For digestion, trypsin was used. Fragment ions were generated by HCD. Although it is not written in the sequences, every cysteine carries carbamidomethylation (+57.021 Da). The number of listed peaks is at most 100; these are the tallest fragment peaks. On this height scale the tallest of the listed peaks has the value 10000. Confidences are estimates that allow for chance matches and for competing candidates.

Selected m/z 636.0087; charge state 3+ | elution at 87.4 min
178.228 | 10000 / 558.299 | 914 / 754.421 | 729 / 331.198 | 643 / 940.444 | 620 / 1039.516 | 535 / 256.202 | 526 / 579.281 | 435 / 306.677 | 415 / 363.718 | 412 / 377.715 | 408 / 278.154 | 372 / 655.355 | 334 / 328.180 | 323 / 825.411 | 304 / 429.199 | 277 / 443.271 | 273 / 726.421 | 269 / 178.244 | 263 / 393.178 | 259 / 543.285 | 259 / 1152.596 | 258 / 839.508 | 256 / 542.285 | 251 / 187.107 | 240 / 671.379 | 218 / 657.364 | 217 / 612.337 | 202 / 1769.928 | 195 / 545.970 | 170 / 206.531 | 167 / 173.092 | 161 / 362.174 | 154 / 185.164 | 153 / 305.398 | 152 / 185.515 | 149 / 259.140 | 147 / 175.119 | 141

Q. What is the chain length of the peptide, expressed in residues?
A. 17 residues in total.

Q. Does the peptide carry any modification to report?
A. No, there is none to report.

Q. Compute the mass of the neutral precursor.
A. First m/z − 1.00728, then × 3: 1905.004 Da.

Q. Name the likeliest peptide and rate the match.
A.
- RKGTDPVIVDFVSVDMK - very strong

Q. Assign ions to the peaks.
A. [(558.299, "b5"), (754.421, "b7"), (940.444, "y8"), (1039.516, "y9"), (579.281, "y5"), (377.715, "b7^2+"), (278.154, "y2"), (655.355, "b6"), (328.180, "b6^2+"), (825.411, "y7"), (443.271, "b4"), (726.421, "a7"), (393.178, "y3"), (1152.596, "y10"), (671.379, "internal PVIVDF"), (362.174, "internal VDF")]